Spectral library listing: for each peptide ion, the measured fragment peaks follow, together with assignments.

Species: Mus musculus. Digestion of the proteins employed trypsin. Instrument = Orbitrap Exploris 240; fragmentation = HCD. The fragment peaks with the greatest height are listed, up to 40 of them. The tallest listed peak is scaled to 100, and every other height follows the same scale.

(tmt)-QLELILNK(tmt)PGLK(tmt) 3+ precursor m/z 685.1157
	[110.071, 5]
	[176.159, 7]
	[230.170, 68] (whole tag)
	[330.233, 11] (a1+)
	[358.228, 29] (b1+)
	[376.275, 20] (y1+)
	[471.312, 13] (b2+)
	[489.358, 5] (y2+)
	[500.849, 13] (y5++)
	[546.381, 8] (y3+)
	[557.870, 10] (y6++)
	[572.359, 11] (a3+)
	[600.354, 33] (b3+)
	[614.412, 14] (y7++)
	[643.432, 100] (y4+)
	[670.954, 10] (y8++)
	[679.108, 5] (precursor-H2O+++)
	[679.441, 13] (precursor-NH3+++)
	[691.958, 22]
	[705.956, 33] (b8++)
	[713.438, 37] (b4+)
	[727.495, 8] (y9++)
	[782.992, 6] (b10++)
	[792.017, 10] (y10++)
	[826.521, 31] (b5+)
	[840.037, 5] (y11-NH3++)
	[848.557, 16] (y11++)
	[912.589, 9]
	[939.603, 19] (b6+)
	[948.106, 32]
	[948.606, 76]
	[957.607, 5]
	[1000.691, 7] (y5+)
	[1053.647, 12] (b7+)
	[1070.680, 12]
	[1114.732, 10] (y6+)
	[1227.817, 10] (y7+)
	[1252.778, 5]
	[1253.780, 8]
	[1739.082, 7]
Conf.: high, 99%

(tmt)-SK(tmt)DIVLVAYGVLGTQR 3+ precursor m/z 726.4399
	[110.071, 12]
	[136.075, 9] (immonium Y)
	[175.119, 14] (y1+)
	[230.170, 11] (whole tag)
	[286.150, 5] (y2-NH3+)
	[359.254, 6]
	[394.745, 5]
	[395.247, 100] (b3++)
	[444.219, 4] (y4-NH3+)
	[451.788, 48] (b4++)
	[461.246, 9] (y4+)
	[487.325, 22]
	[500.828, 6]
	[501.323, 78] (b5++)
	[543.867, 15]
	[557.304, 4] (y5-NH3+)
	[557.364, 5]
	[557.865, 79] (b6++)
	[574.330, 13] (y5+)
	[593.401, 6]
	[607.399, 39] (b7++)
	[634.369, 4]
	[635.368, 5]
	[642.917, 27] (b8++)
	[673.398, 6] (y6+)
	[724.449, 4] (b9++)
	[730.419, 29] (y7+)
	[752.959, 15] (b10++)
	[789.486, 10] (b3+)
	[893.483, 32] (y8+)
	[902.570, 7] (b4+)
	[964.520, 47] (y9+)
	[1001.641, 10] (b5+)
	[1010.092, 4]
	[1010.593, 10]
	[1063.588, 25] (y10+)
	[1114.722, 8] (b6+)
	[1176.673, 20] (y11+)
	[1275.741, 9] (y12+)
	[1388.824, 10] (y13+)
Conf.: high, 99%